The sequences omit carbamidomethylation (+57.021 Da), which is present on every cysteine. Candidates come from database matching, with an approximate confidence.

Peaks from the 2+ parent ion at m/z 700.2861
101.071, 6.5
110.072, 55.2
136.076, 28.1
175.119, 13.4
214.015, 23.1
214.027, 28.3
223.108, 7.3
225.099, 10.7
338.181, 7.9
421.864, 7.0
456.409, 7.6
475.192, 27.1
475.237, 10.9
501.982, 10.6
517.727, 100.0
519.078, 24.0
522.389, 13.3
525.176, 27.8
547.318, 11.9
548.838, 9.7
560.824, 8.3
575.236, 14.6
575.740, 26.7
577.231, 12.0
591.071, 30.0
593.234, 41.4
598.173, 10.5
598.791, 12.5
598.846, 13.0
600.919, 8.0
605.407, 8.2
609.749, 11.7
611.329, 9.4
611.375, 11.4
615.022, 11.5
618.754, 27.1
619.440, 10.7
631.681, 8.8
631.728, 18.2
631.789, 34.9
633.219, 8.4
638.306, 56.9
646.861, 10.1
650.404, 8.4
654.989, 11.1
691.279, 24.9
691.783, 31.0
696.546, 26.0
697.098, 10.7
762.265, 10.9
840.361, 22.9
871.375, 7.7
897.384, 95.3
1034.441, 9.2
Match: YSDHGSDYHYR
Certainty: secure
Other contenders: n/a
PTMs: none | Precursor error: -0.9 ppm | Matched intensity: 48% | From protein: RNA-binding protein 7 (Rbm7, Q9CQT2) | Position in protein: 218-228 | Residues whose order the peaks leave open: S6-D7
Labelled peaks: y8++ = 517.727, y7 = 897.384, y4 = 638.306, immonium H = 110.072, precursor-H2O++ M+1 = 691.783, immonium Y = 136.076, y10++ = 618.754, precursor-H2O++ = 691.279, y6 = 840.361, y9++ = 575.236, y1 = 175.119, y10-H2O++ = 609.749, b7 = 762.265, y3 = 475.237, y8 = 1034.441, y2 = 338.181, a2 = 223.108

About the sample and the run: The sample was prepared from Mus musculus. Digestion protease: trypsin. Instrument of acquisition: Q Exactive HF.